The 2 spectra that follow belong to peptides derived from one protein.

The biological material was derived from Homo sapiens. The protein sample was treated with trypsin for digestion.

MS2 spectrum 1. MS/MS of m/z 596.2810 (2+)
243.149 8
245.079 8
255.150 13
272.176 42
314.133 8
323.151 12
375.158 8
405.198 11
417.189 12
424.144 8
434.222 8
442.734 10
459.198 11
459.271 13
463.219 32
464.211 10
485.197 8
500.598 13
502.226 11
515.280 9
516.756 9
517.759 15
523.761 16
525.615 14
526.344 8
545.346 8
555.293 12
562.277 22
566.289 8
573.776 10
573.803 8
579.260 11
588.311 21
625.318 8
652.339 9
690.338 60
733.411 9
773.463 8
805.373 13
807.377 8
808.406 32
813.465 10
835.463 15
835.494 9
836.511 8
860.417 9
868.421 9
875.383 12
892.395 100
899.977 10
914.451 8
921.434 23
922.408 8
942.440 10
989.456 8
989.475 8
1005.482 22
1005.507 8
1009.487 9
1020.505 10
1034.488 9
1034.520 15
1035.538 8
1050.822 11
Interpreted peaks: 562.277 -> y5, 690.338 -> y7, 892.395 -> y9, 1005.482 -> y10, 502.226 -> b4, 272.176 -> a2
Best match: WLSDGAVAGC[+57.0215]R
Confidence: 0.99

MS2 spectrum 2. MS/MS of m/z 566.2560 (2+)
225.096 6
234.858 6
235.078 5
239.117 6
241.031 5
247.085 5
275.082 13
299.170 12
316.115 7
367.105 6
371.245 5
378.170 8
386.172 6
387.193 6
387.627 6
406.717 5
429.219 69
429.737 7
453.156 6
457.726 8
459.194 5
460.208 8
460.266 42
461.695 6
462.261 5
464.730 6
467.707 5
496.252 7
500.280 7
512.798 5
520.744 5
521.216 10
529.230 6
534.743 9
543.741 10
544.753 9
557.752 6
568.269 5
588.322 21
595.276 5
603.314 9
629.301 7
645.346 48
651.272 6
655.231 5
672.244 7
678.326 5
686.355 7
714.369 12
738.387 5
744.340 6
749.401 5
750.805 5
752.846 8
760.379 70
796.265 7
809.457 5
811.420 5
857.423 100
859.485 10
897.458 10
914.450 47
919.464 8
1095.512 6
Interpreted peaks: 460.266 -> y3, 588.322 -> y4, 645.346 -> y5, 760.379 -> y6, 857.423 -> y7, 429.219 -> y7^2+, 914.450 -> y8, 457.726 -> y8^2+, 275.082 -> b2, 672.244 -> b6, 247.085 -> a2
Best match: [+57.0215]-C[+57.0215]GPDGQWVR
Confidence: 0.90

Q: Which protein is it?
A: Glucagon receptor (GCGR, P47871).

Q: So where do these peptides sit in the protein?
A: CGPDGQWVR (100-108), WLSDGAVAGCR (215-225).

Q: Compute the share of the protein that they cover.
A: covered=20; length=477 residues; coverage=4%